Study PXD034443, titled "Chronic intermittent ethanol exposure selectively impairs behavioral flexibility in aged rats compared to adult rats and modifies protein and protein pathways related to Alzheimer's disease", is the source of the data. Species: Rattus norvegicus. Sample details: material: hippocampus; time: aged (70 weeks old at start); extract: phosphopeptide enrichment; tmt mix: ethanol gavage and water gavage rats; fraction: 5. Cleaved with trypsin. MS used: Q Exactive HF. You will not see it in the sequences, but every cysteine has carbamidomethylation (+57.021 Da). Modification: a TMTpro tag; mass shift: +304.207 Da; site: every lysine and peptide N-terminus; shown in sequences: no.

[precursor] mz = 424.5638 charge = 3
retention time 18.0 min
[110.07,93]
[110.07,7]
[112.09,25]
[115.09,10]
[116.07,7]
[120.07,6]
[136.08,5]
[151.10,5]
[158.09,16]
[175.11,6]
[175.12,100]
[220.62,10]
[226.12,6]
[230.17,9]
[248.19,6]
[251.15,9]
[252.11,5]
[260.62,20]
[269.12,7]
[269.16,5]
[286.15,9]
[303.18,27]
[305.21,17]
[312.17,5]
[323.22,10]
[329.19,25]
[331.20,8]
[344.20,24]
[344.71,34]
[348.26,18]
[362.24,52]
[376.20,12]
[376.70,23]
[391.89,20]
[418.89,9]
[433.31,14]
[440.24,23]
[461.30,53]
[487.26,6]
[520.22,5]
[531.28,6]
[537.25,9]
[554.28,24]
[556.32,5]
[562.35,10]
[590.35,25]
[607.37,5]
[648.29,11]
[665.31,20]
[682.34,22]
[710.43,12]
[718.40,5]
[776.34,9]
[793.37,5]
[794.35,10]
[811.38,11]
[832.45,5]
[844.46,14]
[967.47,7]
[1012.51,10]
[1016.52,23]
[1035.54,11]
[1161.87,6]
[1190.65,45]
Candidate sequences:
1) GVEQNHQR | 0.99
Modifications: only the fixed ones; Chemical formula: C46[13C]7H87N17[15N]2O17; Monoisotopic mass: 1270.6703 Da; Matched intensity: 56%; Bond coverage: 7 of 7; Order not shown by the fragments: none
Peaks accounted for: 110.07 -> H immonium | 112.09 -> R-NH3 immonium | 158.09 -> y1-NH3 | 175.12 -> y1 | 220.62 -> y3++ | 252.11 -> int(NH) | 286.15 -> y2-NH3 | 303.18 -> y2 | 305.21 -> cleaved tag | 362.24 -> b1 | 418.89 -> p-NH3+++ | 433.31 -> a2 | 440.24 -> y3 | 461.30 -> b2 | 537.25 -> y4-NH3 | 554.28 -> y4 | 562.35 -> a3 | 590.35 -> b3 | 665.31 -> y5-NH3 | 682.34 -> y5 | 718.40 -> b4 | 793.37 -> y6-H2O | 794.35 -> y6-NH3 | 811.38 -> y6 | 832.45 -> b5